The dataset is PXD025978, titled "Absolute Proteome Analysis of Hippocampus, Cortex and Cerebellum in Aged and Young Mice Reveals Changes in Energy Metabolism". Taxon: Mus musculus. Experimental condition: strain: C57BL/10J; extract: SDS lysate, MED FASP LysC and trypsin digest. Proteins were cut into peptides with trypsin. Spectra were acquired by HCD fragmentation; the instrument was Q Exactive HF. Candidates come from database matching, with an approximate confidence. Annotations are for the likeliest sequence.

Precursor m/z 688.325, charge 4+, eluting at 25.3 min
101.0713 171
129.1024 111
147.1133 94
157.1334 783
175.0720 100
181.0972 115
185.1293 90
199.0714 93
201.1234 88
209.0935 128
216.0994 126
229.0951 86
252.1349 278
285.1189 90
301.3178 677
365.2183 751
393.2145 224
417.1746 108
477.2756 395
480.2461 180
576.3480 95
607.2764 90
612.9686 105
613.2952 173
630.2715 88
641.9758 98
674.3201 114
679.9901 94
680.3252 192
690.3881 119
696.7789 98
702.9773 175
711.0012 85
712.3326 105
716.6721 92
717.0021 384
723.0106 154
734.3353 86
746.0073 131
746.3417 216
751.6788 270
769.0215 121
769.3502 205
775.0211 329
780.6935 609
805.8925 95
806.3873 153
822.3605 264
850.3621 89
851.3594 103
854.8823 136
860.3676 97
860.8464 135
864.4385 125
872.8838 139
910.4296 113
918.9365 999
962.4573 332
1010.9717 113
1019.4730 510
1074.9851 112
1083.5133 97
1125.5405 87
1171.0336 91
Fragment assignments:
ion	m/z
y1 +K	147.1133
y4 +SSR	477.2756
y5 +V	576.3480
y6 +N	690.3881
y8 +SS	864.4385
y11 +SSS	1125.5405
y15 2+	805.8925
y17 2+ +PE	918.9365
y17 3+	612.9686
y18 2+ +S	962.4573
y18 3+	641.9758
y19 2+ +N	1019.4730
y19 3+	679.9901
y20 2+ +Q	1083.5133
y21 3+ +S	751.6788
y22 3+ +S	780.6935
y1-H2O	129.1024
y17-NH3 2+	910.4296
y19-NH3 2+	1010.9717
y20-NH3 2+	1074.9851
b2-H2O	209.0935
b4-H2O	393.2145
b5-H2O	480.2461
SSQN internal	417.1746
Imm-Q	101.0713
y19 3+ isotope	680.3252
y15 2+ isotope	806.3873
Proposed peptide: EPAISSQNSPEAREESSSSSNVSSRK
ID confidence: 99%
Close rivals: nothing close
Mods: none; Chemical formula: C108H180N36O48; Calculated mass: 2749.2751 Da; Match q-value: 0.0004; Protein: Transcription elongation factor A protein 1 (Tcea1, P10711); Measured neutral mass: 2749.271 Da